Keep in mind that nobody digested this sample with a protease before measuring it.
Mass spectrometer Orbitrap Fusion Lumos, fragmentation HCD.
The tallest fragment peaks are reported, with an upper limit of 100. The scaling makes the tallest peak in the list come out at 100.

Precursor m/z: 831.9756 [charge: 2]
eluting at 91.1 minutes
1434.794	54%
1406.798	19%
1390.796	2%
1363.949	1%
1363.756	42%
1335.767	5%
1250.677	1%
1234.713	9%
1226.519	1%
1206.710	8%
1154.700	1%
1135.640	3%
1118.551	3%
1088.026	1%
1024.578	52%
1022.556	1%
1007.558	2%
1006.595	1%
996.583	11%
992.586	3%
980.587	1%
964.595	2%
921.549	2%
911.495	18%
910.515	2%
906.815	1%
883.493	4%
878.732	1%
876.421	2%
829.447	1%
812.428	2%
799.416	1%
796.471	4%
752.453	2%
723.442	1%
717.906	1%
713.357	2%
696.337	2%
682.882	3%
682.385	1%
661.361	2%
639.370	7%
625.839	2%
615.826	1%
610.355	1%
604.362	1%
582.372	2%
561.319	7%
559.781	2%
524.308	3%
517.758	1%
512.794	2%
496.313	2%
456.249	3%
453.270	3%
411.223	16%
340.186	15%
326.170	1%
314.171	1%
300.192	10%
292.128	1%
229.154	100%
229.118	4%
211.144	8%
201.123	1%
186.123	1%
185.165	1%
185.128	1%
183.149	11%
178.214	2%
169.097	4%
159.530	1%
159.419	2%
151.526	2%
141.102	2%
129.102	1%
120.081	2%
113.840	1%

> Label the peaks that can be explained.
{"y2 +PI": 229.154, "y3 +A": 300.192, "y6 +PIE": 639.370, "y7 +L": 752.453, "y12": 1335.767, "b2 +LD": 229.118, "b6": 713.357, "b7 +V": 812.428, "b8 +V": 911.495, "b8(2+)": 456.249, "b9 +L": 1024.578, "b9(2+)": 512.794, "b10(2+) +P": 561.319, "b11 +I": 1234.713, "b12 +E": 1363.756, "b12(2+)": 682.385, "b13 +A": 1434.794, "b13(2+)": 717.906, "y2-18": 211.144, "y4-18": 411.223, "y5-18": 524.308, "b6-17": 696.337, "b9-17": 1007.558, "a2": 201.123, "a8": 883.493, "a9": 996.583, "a13": 1406.798, "internal AP-28": 141.102, "internal AP": 169.097, "internal IEA": 314.171, "internal PIE": 340.186, "internal LPIE": 453.270}

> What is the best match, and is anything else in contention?
LDVDNRVVLPIEAPI (99%)

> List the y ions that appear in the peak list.
y2, y3, y6, y7 and y12.

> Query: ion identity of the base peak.
The peak at m/z 229.154 is y2: the last 2 residues (PI), charge 1+.

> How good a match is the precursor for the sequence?
Since the calculated m/z is 831.9749, the error works out to +0.9 ppm.